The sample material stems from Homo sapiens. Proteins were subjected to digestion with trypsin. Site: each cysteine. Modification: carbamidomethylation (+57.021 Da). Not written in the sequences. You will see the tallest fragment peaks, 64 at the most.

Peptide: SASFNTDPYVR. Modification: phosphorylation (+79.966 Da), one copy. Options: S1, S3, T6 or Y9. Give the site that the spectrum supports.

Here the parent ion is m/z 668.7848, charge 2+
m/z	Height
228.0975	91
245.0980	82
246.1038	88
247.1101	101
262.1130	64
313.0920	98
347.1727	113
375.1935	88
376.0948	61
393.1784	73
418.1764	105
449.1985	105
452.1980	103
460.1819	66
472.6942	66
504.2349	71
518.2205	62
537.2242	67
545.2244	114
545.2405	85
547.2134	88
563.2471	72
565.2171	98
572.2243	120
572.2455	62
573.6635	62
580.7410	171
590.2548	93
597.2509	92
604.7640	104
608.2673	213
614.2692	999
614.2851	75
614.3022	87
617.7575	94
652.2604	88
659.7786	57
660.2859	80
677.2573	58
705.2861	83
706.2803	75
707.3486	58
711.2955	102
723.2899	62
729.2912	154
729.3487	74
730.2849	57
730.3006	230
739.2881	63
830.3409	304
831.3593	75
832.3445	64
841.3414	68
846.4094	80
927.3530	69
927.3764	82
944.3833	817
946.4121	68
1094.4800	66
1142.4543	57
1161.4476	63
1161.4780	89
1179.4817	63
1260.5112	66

b6 at 608.2673, y4 at 614.2692 and y5 at 729.2912: consistent with Y9, not with T6. ion(s): y4 at 614.2692, y6 at 830.3409 and y7 at 944.3833 | fits: Y9 | does not fit: S3. Ion(s) y4 at 614.2692, y6 at 830.3409 and y7 at 944.3833: match for Y9, no match for S1. With the modification at Y9, the peptide reads SASFNTDPY(ph)VR.

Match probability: 99%
Peak assignments:
  228.0975 b3-18
  246.1038 b3
  393.1784 b4
  472.6942 y7^2
  537.2242 y8-18^2
  580.7410 y9-18^2
  590.2548 b6-18
  597.2509 y4-17
  608.2673 b6
  614.2692 y4
  659.7786 precursor-18^2
  660.2859 precursor-18^2 isotope
  705.2861 b7-18
  711.2955 y5-18
  723.2899 b7
  729.2912 y5
  830.3409 y6
  927.3530 y7-17
  944.3833 y7
  1161.4476 y9-17